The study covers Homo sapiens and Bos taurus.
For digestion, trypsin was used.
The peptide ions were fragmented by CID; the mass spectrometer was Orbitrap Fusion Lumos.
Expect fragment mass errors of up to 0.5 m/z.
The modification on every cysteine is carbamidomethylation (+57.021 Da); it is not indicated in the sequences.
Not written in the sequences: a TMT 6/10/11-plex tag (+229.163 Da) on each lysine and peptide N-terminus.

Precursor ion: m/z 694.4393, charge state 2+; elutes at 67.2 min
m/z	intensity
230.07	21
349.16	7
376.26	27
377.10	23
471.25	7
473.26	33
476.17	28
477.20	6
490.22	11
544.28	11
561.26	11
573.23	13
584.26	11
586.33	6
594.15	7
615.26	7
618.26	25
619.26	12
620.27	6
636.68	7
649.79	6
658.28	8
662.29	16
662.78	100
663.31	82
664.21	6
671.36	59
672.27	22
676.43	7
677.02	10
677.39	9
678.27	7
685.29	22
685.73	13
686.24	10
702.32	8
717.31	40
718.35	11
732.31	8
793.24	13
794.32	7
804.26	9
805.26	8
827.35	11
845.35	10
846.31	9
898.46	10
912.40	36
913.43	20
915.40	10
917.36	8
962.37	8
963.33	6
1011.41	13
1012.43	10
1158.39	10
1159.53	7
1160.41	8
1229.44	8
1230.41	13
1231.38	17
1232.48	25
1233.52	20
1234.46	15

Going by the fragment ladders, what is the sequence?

Neutral precursor mass: 1386.864 Da, from m/z 694.4393 at charge 2+.

y ladder from the C-terminus, baseline water + proton = 19.018:
y1 376.26: +357.24 = K(+229.16)
y2 473.26: +97.00 = P
y4 671.36: +198.10 = a gap consistent with P + T, or V + V
y? 827.35: +155.99 = a gap consistent with R, or G + V
y? 898.46: +71.11 = A
y? 1011.41: +112.95 = L/I
Whole peptide (MH+) minus the last y ion: 376.46 = F with the terminal +229.16

Here is the b series, read from the N-terminus and starting from a proton (1.007):
b1 377.10: +376.09 = F with the terminal +229.16
b2 490.22: +113.12 = L/I
b3 561.26: +71.04 = A
b4 618.26: +57.00 = G
b5 717.31: +99.05 = V
b7 915.40: +198.09 = a gap consistent with P + T, or V + V
Delta (MH+ - H2O - last b): 454.46 = a gap consistent with K(+229.16) + P

The steps fix FLAGV[198.09 Da]PK, where a mass stands for residues that they leave open. Read L as L or I.

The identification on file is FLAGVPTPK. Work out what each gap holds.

198.09 = PT (calculated 198.100)
The whole peptide comes to 1386.864 Da, against 1386.864 measured.

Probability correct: 0.99
Fragment assignments: a1 at 349.16, y1 at 376.26, b1 at 377.10, y2 at 473.26, b2 at 490.22, b3 at 561.26, b4 at 618.26, b4 isotope at 619.26, y4 at 671.36, y4 isotope at 672.27, parent-H2O^2+ at 685.29, b5 at 717.31, b5 isotope at 718.35, y6 at 827.35, y7 at 898.46, b7 at 915.40, y8 at 1011.41